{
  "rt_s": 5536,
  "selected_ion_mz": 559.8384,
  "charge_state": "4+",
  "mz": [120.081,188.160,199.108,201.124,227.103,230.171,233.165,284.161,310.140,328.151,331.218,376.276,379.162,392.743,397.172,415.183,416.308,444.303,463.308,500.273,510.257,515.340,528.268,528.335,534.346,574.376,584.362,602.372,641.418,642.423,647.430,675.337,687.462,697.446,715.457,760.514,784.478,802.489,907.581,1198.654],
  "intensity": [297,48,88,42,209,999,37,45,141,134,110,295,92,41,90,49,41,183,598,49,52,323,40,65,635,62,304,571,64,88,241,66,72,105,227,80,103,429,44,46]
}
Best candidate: (+229.16)-TLASLSPETSLFIIASK(+229.16) 99%
Modified residues: a TMT 6/10/11-plex tag on the N-terminus and a TMT 6/10/11-plex tag on K17; Molecular formula: C97[13C]8H176N20[15N]2O30; Precursor mass error: +5.1 ppm; Matched intensity: 91%; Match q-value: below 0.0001; Order not fixed by the main ion series: P7-L11
Annotated peaks:
  230.171 intact tag
  534.346 y3
  463.308 y2
  602.372 b4
  802.489 b6
  515.340 b3
  584.362 b4-H2O
  120.081 Imm-F
  376.276 y1
  647.430 y4
  715.457 b5
  227.103 int PE
  444.303 b2
  310.140 int PET-H2O
  328.151 int PET
  331.218 b1
  697.446 b5-H2O
  784.478 b6-H2O
  199.108 int PE-CO
  760.514 y5
  687.462 a5
  675.337 int PETSLF
  574.376 a4
  415.183 int SPET
  1198.654 b10-H2O
  907.581 y6
  201.124 int SL
  416.308 a2
  528.268 int PETSL

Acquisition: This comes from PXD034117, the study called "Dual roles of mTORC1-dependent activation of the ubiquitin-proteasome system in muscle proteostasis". Species of origin: Mus musculus. Conditions of this sample: material: skeletal muscle. The proteins underwent trypsin digestion. Instrument: Q Exactive HF.